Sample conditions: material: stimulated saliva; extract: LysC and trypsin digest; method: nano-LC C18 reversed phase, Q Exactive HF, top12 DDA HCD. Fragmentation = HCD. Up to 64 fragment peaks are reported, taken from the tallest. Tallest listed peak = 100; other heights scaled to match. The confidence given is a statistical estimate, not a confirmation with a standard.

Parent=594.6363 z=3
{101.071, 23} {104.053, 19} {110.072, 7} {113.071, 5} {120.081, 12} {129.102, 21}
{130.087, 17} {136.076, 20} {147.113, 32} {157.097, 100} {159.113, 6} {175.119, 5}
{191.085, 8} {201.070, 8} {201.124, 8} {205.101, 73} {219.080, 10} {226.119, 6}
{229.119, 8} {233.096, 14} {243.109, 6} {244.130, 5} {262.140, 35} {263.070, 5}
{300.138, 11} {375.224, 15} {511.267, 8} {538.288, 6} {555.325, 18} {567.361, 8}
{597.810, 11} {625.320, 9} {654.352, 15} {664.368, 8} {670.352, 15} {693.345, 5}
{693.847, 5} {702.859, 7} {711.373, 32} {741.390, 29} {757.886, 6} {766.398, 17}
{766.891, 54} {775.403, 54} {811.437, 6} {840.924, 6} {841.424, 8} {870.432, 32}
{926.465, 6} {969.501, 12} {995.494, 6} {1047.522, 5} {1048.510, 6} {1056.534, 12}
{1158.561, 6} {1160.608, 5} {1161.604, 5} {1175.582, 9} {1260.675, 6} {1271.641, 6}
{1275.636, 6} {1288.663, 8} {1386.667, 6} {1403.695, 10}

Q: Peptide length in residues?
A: 15 residues long.

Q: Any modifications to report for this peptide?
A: No modifications to list.

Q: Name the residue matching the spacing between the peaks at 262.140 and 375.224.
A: The peaks are 113.084 apart, matching leucine or isoleucine (L/I) with residue mass 113.084.

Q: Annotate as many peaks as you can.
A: y1 +K = 147.113 | y2 +D = 262.140 | y3 +L = 375.224 | y4 +Y = 538.288 | y5 +S = 625.320 | y10²⁺ = 597.810 | y11²⁺ +L = 654.352 | y12²⁺ +N = 711.373 | y13²⁺ +Q = 775.403 | y14²⁺ +M = 840.924 | b2 +TM = 233.096 | y1-H2O = 129.102 | y1-NH3 = 130.087 | y2-H2O = 244.130 | y12-NH3²⁺ = 702.859 | y13-H2O²⁺ = 766.398 | y13-NH3²⁺ = 766.891 | a2 = 205.101 | int(LD-CO) = 201.124 | int(LD) = 229.119 | int(QN) = 243.109 | imm Q = 101.071 | imm M = 104.053 | imm Y = 136.076 | y14²⁺ M+1 = 841.424

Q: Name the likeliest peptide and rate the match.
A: TMQNLNDRLASYLDK
How sure: 0.99